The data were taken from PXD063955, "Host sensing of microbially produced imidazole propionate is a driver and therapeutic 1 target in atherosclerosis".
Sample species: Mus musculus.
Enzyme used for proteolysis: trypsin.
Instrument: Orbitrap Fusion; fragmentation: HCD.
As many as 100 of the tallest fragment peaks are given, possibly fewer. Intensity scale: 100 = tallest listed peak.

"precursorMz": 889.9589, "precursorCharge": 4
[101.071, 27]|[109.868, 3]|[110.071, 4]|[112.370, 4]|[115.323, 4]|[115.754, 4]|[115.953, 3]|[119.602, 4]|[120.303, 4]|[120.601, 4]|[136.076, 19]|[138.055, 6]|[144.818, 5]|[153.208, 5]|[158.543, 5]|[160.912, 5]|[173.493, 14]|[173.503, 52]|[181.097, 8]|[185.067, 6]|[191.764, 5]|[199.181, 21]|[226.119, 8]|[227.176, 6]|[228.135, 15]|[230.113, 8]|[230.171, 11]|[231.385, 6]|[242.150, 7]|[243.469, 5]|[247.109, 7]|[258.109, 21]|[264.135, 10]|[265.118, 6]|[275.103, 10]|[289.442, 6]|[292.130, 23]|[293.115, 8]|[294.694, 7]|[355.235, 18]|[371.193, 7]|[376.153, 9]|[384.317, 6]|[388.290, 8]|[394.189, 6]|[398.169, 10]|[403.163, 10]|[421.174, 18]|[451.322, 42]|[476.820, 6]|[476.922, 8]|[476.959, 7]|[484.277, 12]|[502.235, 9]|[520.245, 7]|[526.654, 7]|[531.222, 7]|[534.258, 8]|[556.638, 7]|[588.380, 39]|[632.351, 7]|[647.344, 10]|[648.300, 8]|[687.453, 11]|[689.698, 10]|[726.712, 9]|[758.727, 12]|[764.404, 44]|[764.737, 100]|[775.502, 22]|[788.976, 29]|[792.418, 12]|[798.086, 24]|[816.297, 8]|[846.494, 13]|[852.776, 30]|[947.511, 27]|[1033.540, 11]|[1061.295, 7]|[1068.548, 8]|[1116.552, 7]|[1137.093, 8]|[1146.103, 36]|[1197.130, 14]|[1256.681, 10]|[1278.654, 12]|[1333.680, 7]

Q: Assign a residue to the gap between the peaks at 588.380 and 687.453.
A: The gap amounts to 99.073; the matching residue is valine (V) at residue mass 99.068.

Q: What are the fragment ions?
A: 451.322 [y1], 588.380 [y2], 294.694 [y2^2], 687.453 [y3], 788.976 [y9^2], 846.494 [y10^2], 947.511 [y12^2], 1033.540 [y14^2], 1146.103 [y16^2], 764.404 [y16^3], 798.086 [y17^3], 227.176 [b2], 355.235 [b3], 484.277 [b4], 647.344 [b5], 1137.093 [y16-H2O^2], 1333.680 [y19-NH3^2], 199.181 [a2], 371.193 [internal LQE], 398.169 [internal PQGD], 403.163 [internal QEY-H2O], 421.174 [internal QEY], 520.245 [internal EYQV], 534.258 [internal LQEY], 101.071 [Imm-Q], 110.071 [Imm-H], 136.076 [Imm-Y], 764.737 [y16^3+i]

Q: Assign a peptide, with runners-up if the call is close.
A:
1) ILQEYQVQYTPQGDSDDGK[+304.2071]GNQTVHK[+304.2071]	0.99

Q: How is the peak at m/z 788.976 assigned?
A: For m/z 788.976, the assignment is y9^2: the last 9 residues (GKGNQTVHK), charge 2+.

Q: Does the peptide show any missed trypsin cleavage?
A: missed=1; after K19.